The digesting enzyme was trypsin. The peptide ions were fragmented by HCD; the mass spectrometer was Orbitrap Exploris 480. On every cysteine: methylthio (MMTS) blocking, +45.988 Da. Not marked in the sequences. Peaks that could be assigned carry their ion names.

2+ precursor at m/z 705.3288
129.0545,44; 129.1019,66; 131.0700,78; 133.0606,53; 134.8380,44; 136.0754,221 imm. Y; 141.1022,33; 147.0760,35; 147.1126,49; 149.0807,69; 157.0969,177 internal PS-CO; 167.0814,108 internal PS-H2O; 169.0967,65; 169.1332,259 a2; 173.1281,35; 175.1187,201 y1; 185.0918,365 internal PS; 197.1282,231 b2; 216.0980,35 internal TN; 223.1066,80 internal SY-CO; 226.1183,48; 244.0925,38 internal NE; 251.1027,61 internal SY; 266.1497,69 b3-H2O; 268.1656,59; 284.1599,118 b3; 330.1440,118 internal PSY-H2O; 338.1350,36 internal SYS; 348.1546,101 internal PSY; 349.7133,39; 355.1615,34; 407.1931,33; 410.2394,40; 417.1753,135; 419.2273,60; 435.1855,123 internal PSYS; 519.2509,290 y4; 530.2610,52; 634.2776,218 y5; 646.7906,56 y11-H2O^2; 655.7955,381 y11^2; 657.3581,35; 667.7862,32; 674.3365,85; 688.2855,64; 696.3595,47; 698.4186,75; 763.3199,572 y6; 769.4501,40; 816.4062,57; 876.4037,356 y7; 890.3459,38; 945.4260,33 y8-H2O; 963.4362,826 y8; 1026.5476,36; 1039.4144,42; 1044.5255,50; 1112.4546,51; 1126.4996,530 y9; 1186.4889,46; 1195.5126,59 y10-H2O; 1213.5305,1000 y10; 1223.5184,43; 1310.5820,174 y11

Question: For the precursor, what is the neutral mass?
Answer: Subtract 1.00728 from the m/z and multiply the result by 2: 1408.643 Da.

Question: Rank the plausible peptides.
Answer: VPSYSIEDTNER
Confidence: 0.99

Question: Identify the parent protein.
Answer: Zinc finger CCCH domain-containing protein 19 (Mp_4g08690, A0AAF6B7U4), residues 1191 to 1202; it is shared, with other genes numbering 1.